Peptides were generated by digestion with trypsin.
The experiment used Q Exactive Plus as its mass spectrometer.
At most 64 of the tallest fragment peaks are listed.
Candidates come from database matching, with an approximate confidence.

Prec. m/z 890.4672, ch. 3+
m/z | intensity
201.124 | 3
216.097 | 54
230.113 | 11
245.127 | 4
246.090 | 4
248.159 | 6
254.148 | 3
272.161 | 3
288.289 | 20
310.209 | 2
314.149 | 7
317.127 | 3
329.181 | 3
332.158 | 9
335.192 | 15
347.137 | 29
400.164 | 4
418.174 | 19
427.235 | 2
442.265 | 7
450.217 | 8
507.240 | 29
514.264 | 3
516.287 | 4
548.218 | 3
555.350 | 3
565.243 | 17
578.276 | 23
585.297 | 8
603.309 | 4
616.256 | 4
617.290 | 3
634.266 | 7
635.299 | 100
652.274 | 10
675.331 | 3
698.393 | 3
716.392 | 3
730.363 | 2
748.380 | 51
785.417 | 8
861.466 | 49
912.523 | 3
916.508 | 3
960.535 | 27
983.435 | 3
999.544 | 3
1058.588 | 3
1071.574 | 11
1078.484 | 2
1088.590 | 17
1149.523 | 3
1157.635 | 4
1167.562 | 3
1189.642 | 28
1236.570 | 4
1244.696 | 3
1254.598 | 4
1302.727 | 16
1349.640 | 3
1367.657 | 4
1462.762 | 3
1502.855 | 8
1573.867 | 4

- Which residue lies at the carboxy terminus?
  K, lysine.

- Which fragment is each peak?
  248.159 y2 +TK; 335.192 y3 +S; 450.217 y4 +D; 507.240 y5 +G; 578.276 y6 +A; 635.299 y7 +G; 748.380 y8 +L; 861.466 y9 +L; 960.535 y10 +V; 1088.590 y11 +Q; 1189.642 y12 +T; 1302.727 y13 +L; 1502.855 y15 +SL; 1573.867 y16 +A; 216.097 b2 +TN; 347.137 b3 +M; 418.174 b4 +A; 565.243 b5 +F; 652.274 b6 +S; 983.435 b9 +PFS; 1167.562 b11 +IA; 1367.657 b13 +SL; 617.290 y7-18; 730.363 y8-18; 1071.574 y11-17; 400.164 b4-18; 548.218 b5-17; 634.266 b6-18; 1149.523 b11-18; 1236.570 b12-18; 1349.640 b13-18; 201.124 internal SI; 230.113 internal TQ; 245.127 internal PF; 246.090 internal NM; 254.148 internal SIA-18; 272.161 internal SIA; 314.149 internal FSP-18; 317.127 internal NMA; 329.181 internal TQV; 332.158 internal FSP; 442.265 internal LTQV; 603.309 internal PFSIAS

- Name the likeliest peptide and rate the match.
  TNMAFSPFSIASLLTQVLLGAGDSTK (0.99)

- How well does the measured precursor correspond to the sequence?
  We calculate m/z 890.4667, so the error is +0.6 ppm.

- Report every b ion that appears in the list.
  b2, b3, b4, b5, b6, b9, b11 and b13.